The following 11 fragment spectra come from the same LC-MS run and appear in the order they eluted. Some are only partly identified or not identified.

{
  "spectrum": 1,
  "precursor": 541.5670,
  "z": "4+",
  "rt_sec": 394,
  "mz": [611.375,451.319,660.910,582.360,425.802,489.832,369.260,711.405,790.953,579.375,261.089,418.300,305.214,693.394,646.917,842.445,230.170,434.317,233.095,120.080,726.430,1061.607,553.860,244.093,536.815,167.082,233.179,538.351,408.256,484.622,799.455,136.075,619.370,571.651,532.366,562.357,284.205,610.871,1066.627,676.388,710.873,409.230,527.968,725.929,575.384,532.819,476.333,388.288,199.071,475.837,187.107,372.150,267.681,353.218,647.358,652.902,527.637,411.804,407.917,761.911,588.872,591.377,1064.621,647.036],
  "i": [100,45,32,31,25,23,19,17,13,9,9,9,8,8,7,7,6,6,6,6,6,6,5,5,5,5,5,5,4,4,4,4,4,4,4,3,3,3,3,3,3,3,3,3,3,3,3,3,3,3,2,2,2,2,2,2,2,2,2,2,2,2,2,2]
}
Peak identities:
* 451.319 = y1+ +K(+304.21)
* 582.360 = y2+ +M
* 711.405 = y3+ +E
* 842.445 = y4+ +M
* 369.260 = b1++ +(+304.21)-K(+304.21)
* 425.802 = b2++ +L
* 489.832 = b3++ +Q
* 553.860 = b4++ +Q
* 611.375 = b5++ +D
* 660.910 = b6++ +V
* 726.430 = b7++ +M
* 790.953 = b8++ +E
* 693.394 = y3-H2O+
* 536.815 = p-H2O++++
* 233.095 = int(ME-CO)
* 244.093 = int(QD)
* 261.089 = int(ME)
* 372.150 = int(QQD)
* 305.214 = whole tag
Call: (+304.21)-K(+304.21)LQQDVMEMK(+304.21) picked at isotope +1
Confidence: 99%
PTMs: a TMTpro tag on the N-terminus, a TMTpro tag on K1 and a TMTpro tag on K10
Protein: Kinesin-like protein KIF21A (KIF21A, Q7Z4S6)
Residues: 758-767

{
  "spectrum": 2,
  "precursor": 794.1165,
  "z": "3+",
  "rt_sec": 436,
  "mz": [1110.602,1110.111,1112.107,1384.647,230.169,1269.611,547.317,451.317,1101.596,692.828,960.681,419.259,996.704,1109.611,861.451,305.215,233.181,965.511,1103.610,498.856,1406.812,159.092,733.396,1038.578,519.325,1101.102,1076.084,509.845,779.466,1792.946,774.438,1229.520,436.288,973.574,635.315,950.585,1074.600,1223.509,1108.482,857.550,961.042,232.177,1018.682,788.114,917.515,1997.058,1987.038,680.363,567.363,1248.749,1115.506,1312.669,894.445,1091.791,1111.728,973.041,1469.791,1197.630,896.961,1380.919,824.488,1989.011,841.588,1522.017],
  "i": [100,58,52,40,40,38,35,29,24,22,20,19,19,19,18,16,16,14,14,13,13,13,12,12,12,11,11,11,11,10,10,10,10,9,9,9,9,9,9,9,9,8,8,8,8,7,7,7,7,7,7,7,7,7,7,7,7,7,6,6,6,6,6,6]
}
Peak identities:
* 451.317 = y1+ +K(+304.21)
* 996.704 = y3+ +LK(+304.21)
* 498.856 = y3++
* 1111.728 = y4+ +D
* 1248.749 = y5+ +D(+21.98)
* 1406.812 = y7+ +SA
* 824.488 = y9++ +QL
* 917.515 = y10++ +W
* 419.259 = b1+ +(+304.21)-N
* 547.317 = b2+ +Q
* 733.396 = b3+ +W
* 861.451 = b4+ +Q
* 1269.611 = b8+
* 1384.647 = b9+ +D
* 965.511 = b11++ +LK(+304.21)
* 973.041 = y11-NH3++
* 519.325 = a2+
* 788.114 = p-H2O+++
* 159.092 = immonium W
* 305.215 = whole tag
Call: (+304.21)-NQWQLSADDLK(+304.21)K(+304.21) and a sodium ion in place of a proton (+21.982 Da), position not fixed by the fragments
Confidence: 90%
Protein: 2',3'-cyclic-nucleotide 3'-phosphodiesterase (CNP, P09543)
Residues: 165-176

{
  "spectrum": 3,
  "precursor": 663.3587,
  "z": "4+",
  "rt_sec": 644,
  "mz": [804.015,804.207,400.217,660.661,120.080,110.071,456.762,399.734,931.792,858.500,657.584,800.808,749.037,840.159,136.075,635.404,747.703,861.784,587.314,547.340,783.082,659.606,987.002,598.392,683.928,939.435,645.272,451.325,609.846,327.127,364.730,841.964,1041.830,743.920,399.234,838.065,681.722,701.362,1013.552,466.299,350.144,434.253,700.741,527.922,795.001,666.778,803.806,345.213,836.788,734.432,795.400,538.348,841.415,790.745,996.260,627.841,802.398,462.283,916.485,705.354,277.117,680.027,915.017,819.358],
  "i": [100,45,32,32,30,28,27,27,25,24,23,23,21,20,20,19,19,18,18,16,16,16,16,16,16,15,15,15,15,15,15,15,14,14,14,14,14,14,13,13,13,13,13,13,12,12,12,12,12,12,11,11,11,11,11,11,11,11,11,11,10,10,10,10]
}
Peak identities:
* 451.325 = y1+ +K(+304.21)
* 598.392 = y2+ +F
* 858.500 = y4+ +PY
* 434.253 = b1+ +(+304.21)-E
* 547.340 = b2+ +L
* 400.217 = b4++ +HD
* 456.762 = b5++ +L
* 110.071 = immonium H
* 120.080 = immonium F
* 136.075 = immonium Y
Call: (+304.21)-ELHDLFN(+0.98)LPHDRPYFK(+304.21)
Confidence: 70%
Next best: (+304.21)-ELHDLFNLPHDRPYFK(+304.21) picked at isotope +1 (20%)
Either deamidation, or the instrument picked a heavier isotope.
Protein: Ufm1-specific protease 2 (UFSP2, Q9NUQ7)
Residues: 229-244

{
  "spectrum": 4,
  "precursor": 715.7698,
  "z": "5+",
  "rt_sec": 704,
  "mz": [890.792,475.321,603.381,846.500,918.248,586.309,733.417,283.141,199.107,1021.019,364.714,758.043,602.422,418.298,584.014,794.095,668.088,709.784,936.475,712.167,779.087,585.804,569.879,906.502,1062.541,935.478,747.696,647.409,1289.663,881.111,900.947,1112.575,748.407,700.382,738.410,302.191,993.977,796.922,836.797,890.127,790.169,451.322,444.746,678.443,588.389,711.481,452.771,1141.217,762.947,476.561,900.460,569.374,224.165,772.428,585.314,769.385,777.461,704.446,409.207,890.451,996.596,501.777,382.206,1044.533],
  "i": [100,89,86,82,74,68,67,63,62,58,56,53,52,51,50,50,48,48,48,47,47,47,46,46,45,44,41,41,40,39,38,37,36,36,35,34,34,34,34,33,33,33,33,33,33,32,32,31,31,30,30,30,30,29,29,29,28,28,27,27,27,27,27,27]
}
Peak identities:
* 748.407 = y6+
* 1289.663 = y10+
* 900.460 = y14++
* 1021.019 = y17++ +GLA
* 890.127 = y23+++
* 475.321 = b2+ +(+304.21)-GI
* 603.381 = b3+ +Q
* 906.502 = b6+ +TSD
* 712.167 = p-NH3^5
Call: (+304.21)-GIQTSDPNAVVM(+15.99)GLAPEHFHYQILNQAFR picked at isotope +1
Confidence: 35%

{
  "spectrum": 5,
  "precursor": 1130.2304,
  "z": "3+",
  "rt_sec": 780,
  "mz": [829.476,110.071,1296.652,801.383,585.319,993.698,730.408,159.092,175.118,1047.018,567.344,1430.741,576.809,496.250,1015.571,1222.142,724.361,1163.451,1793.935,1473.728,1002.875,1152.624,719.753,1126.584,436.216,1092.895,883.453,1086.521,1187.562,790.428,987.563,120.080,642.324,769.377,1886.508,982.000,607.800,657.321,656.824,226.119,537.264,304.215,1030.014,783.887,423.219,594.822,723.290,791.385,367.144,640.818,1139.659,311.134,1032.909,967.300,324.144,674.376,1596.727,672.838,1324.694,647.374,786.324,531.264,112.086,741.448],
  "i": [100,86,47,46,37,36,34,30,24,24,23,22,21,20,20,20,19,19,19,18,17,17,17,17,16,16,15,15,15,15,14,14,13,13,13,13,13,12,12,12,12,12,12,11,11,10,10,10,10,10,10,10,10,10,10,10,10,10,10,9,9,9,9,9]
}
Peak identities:
* 175.118 = y1+ +R
* 801.383 = y7+
* 1086.521 = y10+ +VAD
* 1296.652 = y12+ +PL
* 567.344 = b2+ +(+304.21)-YV
* 730.408 = b3+ +Y
* 829.476 = b4+ +V
* 1015.571 = b5+ +W
* 1152.624 = b6+ +H
* 576.809 = b6++
* 656.824 = b7++ +C(+57.02)
* 769.377 = b9++ +PQ
* 1030.014 = y20-NH3++
* 987.563 = a5+
* 226.119 = int(PQ)
* 324.144 = int(WH)
* 110.071 = immonium H
* 112.086 = immonium R-NH3
* 120.080 = immonium F
* 159.092 = immonium W
* 657.321 = b7++ iso1
Call: (+304.21)-YVYVWHC(+57.02)PQGPGLETPLVADTSGAYFR picked at isotope +1
Confidence: 90%
PTMs: a TMTpro tag on the N-terminus and carbamidomethylation on C7
Protein: FAD-dependent oxidoreductase domain-containing protein 1 (FOXRED1, Q96CU9)
Residues: 325-351

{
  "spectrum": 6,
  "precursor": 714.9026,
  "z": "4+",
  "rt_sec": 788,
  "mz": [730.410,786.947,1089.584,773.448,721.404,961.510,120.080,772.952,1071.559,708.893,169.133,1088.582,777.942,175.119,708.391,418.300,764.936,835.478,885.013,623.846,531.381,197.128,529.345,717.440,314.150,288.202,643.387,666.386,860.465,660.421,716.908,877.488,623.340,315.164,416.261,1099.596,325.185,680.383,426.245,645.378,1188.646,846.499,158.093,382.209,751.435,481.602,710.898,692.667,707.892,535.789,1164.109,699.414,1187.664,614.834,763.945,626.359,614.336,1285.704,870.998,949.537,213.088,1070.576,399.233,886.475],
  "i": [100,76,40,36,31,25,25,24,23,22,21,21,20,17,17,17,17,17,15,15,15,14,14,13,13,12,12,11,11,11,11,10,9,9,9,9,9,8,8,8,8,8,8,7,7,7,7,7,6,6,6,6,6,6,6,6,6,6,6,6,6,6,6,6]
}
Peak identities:
* 175.119 = y1+ +R
* 288.202 = y2+ +I
* 416.261 = y3+ +Q
* 529.345 = y4+ +L
* 643.387 = y5+ +N
* 730.410 = y6+ +S
* 877.488 = y7+ +F
* 1088.582 = y9+ +QT(-18.01)
* 1187.664 = y10+ +V
* 1070.576 = y18++
* 418.300 = b1+ +(+304.21)-L
* 531.381 = b2+ +L
* 660.421 = b3+ +E
* 717.440 = b4+ +G
* 846.499 = b5+ +E
* 1089.584 = b7+ +EN
* 623.340 = b8++ +R
* 786.947 = b11++ +ITI
* 835.478 = b12++ +P
* 885.013 = b13++ +V
* 158.093 = y1-NH3+
* 399.233 = y3-NH3+
* 626.359 = y5-NH3+
* 860.465 = y7-NH3+
* 535.789 = y9-H2O++
* 1071.559 = b7-H2O+
* 614.336 = b8-H2O++
* 614.834 = b8-NH3++
* 721.404 = b10-H2O++
* 777.942 = b11-H2O++
* 169.133 = int(PV-CO)
* 197.128 = int(PV)
* 315.164 = int(SNL)
* 325.185 = int(PVQ)
* 120.080 = immonium F
Call: (+304.21)-LLEGEENRITIPVQT(-18.01)FSNLQIR
Confidence: 60%
Next best: (+304.21)-LLEGEE(-18.01)NRITIPVQTFSNLQIR (15%); (+304.21)-LLEGEENRIT(-18.01)IPVQTFSNLQIR (5%)
Positional isomers that this scan does not fully resolve.

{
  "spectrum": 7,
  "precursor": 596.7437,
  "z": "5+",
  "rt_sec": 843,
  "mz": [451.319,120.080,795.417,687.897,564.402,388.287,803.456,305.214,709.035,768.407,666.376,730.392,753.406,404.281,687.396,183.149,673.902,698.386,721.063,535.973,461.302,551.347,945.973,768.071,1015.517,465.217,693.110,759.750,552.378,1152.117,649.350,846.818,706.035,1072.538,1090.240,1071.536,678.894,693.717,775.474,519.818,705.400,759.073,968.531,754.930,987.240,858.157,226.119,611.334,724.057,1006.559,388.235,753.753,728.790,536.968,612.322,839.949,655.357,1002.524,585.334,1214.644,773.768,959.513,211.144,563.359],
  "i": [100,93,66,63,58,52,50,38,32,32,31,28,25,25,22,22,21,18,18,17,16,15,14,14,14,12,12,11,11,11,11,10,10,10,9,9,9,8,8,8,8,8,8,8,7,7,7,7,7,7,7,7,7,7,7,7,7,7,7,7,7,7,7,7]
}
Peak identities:
* 451.319 = y1+ +K(+304.21)
* 564.402 = y2+ +I
* 698.386 = y9++
* 754.930 = y10++ +L
* 803.456 = y11++ +P
* 404.281 = b1+ +(+304.21)-V
* 551.347 = b2+ +F
* 666.376 = b3+ +D
* 795.417 = b4+ +E
* 687.897 = b6++ +FK(+304.21)
* 1152.117 = b14++
* 678.894 = b6-H2O++
* 183.149 = int(PL-CO)
* 211.144 = int(PL)
* 226.119 = int(PQ)
* 120.080 = immonium F
* 305.214 = whole tag
Call: (+304.21)-VFDEFK(+304.21)PLVEEPQNLIK(+304.21) and a sodium ion in place of a proton (+21.982 Da), position not fixed by the fragments
Confidence: 90%
Protein: Albumin (ALB, P02768)
Residues: 397-413

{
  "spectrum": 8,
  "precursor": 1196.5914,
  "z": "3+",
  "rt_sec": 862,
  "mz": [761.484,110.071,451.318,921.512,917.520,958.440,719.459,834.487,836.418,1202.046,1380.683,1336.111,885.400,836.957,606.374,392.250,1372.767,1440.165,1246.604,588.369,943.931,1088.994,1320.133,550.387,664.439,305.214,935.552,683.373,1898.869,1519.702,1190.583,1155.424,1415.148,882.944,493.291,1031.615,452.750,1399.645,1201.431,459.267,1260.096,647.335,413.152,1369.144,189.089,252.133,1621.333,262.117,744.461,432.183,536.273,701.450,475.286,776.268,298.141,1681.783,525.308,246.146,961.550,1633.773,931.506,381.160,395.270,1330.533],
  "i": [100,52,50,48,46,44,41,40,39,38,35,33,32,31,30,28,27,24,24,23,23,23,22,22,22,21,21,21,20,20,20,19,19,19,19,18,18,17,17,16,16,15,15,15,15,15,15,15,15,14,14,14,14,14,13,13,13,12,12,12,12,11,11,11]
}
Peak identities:
* 451.318 = y1+ +K(+304.21)
* 550.387 = y2+ +V
* 664.439 = y3+ +N
* 761.484 = y4+ +P
* 921.512 = y5+ +C(+57.02)
* 836.418 = y11++
* 958.440 = y13++ +ED
* 1088.994 = y15++ +NF
* 392.250 = b1+ +(+304.21)-S
* 493.291 = b2+ +T
* 606.374 = b3+ +L
* 719.459 = b4+ +I
* 834.487 = b5+ +D
* 1260.096 = b19++
* 744.461 = y4-NH3+
* 452.750 = y5-NH3++
* 885.400 = y12-NH3++
* 1898.869 = y13-NH3+
* 475.286 = b2-H2O+
* 588.369 = b3-H2O+
* 701.450 = b4-H2O+
* 917.520 = b6-H2O+
* 1190.583 = p-NH3+++
* 262.117 = int(FN)
* 110.071 = immonium H
* 305.214 = whole tag
Call: (+304.21)-STLIDTLFNTNFEDYESSHFC(+57.02)PNVK(+304.21) picked at isotope +1
Confidence: 99%
PTMs: a TMTpro tag on the N-terminus, carbamidomethylation on C21 and a TMTpro tag on K25
Protein: Septin-10 (SEPTIN10, Q9P0V9)
Residues: 80-104

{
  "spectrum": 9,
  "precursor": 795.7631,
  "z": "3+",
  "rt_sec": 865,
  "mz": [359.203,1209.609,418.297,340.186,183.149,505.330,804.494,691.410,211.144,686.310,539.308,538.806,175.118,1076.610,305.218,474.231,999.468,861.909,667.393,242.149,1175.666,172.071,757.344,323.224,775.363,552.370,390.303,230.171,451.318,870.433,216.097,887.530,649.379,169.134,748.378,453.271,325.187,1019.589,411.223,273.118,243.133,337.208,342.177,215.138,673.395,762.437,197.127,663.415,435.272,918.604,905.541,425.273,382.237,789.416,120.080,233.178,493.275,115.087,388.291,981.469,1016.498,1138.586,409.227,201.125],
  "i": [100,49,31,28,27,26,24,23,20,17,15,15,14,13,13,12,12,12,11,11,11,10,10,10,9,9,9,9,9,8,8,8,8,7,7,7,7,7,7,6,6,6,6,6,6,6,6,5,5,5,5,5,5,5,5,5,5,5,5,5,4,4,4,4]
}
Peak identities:
* 175.118 = y1+ +R
* 359.203 = y3+ +PS
* 474.231 = y4+ +D
* 686.310 = y6+ +PD
* 757.344 = y7+ +A
* 870.433 = y8+ +I
* 999.468 = y9+ +E
* 1209.609 = y11+ +PI
* 418.297 = b1+ +(+304.21)-I
* 505.330 = b2+ +S
* 691.410 = b3+ +W
* 804.494 = b4+ +L
* 905.541 = b5+ +T
* 1019.589 = b6+ +N
* 1076.610 = b7+ +G
* 1175.666 = b8+ +V
* 342.177 = y3-NH3+
* 981.469 = y9-H2O+
* 673.395 = b3-H2O+
* 887.530 = b5-H2O+
* 390.303 = a1+
* 663.415 = a3+
* 169.134 = int(VP-CO)
* 172.071 = int(NG)
* 183.149 = int(PI-CO)
* 197.127 = int(VP)
* 211.144 = int(PI)
* 215.138 = int(LT)
* 216.097 = int(TN)
* 243.133 = int(IE)
* 273.118 = int(TNG)
* 340.186 = int(PIE)
* 411.223 = int(EIAP)
* 453.271 = int(PIEI)
Call: (+304.21)-ISWLTNGVPIEIAPDDPSR picked at isotope +1
Confidence: 99%
PTMs: a TMTpro tag on the N-terminus
Protein: Neuronal cell adhesion molecule (NRCAM, Q92823)
Residues: 392-410

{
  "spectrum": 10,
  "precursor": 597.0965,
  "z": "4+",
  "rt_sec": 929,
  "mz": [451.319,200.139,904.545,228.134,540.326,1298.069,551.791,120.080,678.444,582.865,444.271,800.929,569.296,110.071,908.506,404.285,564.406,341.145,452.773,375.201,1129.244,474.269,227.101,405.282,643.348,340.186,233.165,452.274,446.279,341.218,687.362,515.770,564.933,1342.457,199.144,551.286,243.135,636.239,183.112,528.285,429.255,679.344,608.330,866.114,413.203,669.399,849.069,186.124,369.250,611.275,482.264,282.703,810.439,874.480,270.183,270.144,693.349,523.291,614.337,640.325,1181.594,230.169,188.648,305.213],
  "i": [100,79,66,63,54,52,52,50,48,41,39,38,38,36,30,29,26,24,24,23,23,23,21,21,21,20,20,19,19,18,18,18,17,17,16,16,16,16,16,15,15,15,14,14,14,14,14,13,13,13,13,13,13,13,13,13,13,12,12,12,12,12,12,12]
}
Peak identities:
* 451.319 = y1+ +K(+304.21)
* 564.406 = y2+ +L
* 282.703 = y2++
* 678.444 = y3+ +N
* 904.545 = y5+ +PE
* 452.773 = y5++
* 228.134 = b2+ +NL
* 341.218 = b3+ +I
* 640.325 = b6+ +SPD
* 810.439 = b8+ +LG
* 200.139 = a2+
* 270.183 = int(LGV)
* 341.145 = int(PEN)
* 369.250 = int(LGVV)
* 375.201 = int(FLN)
* 413.203 = int(ISPD)
* 474.269 = int(VFLN)
* 120.080 = immonium F
* 305.213 = whole tag
Call: NLISPDLGVVFLNVPENLK(+304.21)
Confidence: 90%
PTMs: a TMTpro tag on K19
Protein: Microtubule-associated protein 1B (MAP1B, P46821)
Residues: 348-366

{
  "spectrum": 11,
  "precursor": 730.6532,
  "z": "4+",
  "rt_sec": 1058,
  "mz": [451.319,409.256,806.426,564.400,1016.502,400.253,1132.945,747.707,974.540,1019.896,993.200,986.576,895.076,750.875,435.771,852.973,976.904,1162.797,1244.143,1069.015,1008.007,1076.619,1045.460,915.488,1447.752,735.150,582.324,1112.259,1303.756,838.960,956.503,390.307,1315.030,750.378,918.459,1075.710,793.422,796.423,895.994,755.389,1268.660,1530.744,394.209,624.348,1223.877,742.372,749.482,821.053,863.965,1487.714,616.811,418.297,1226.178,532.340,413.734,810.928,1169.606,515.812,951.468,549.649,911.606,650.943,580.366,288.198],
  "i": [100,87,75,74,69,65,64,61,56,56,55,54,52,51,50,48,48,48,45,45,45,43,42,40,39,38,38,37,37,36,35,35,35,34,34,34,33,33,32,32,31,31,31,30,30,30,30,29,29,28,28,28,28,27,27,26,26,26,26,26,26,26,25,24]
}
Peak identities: nothing assigned
Call: not identified

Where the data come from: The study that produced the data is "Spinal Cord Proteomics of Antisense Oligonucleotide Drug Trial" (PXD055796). Sample source (organism): Homo sapiens. Experimental condition: run type: fraction series; material: spinal cord tissue; extract: high-pH reversed-phase peptide fraction; fraction: 06. The digesting enzyme was trypsin. Setup: Orbitrap Astral, HCD.